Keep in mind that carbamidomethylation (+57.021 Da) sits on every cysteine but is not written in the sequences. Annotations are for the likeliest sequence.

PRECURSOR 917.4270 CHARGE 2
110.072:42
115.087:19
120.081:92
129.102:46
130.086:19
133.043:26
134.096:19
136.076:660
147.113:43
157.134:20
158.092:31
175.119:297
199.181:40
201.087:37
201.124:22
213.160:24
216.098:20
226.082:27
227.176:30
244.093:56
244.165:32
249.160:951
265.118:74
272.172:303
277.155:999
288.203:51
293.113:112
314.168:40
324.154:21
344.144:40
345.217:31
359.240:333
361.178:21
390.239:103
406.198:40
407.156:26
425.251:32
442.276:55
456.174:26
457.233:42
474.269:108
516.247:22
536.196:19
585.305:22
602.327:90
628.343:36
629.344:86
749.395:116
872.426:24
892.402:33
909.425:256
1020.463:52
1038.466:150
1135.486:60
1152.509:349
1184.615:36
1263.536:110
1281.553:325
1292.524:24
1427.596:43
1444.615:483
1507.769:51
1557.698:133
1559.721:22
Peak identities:
mz,ion
120.081,imm F
133.043,imm C(cam)
136.076,imm Y
158.092,y1-NH3
175.119,y1
199.181,int. LI-CO
216.098,int. EN-CO
226.082,int. EN-H2O
227.176,int. LI
244.093,int. EN
249.160,a2
265.118,int. YE-CO
277.155,b2
288.203,y2
293.113,int. YE
359.240,y3
390.239,b3
406.198,int. IYE
407.156,int. YEN
474.269,y4
536.196,int. YENE
585.305,y5-NH3
602.327,y5
749.395,y6
892.402,y7-NH3
909.425,y7
1020.463,y8-H2O
1038.466,y8
1135.486,y9-NH3
1152.509,y9
1263.536,y10-H2O
1281.553,y10
1427.596,y11-NH3
1444.615,y11
1557.698,y12
Best hit: YLIYENECFQDALR
Probability: 99%
Alternatives: n/a
Mods: only the fixed ones | Mass error: -0.5 ppm | Intensity explained: 84% | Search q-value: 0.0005

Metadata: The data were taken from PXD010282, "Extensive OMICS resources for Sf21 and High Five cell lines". The study's record names Spodoptera frugiperda and Trichoplusia ni. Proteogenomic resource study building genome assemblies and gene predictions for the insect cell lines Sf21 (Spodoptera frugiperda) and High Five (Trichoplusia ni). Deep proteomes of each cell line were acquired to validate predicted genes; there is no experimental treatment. The digestion used trypsin. The software merged each recognised isotope cluster into one peak at charge 1.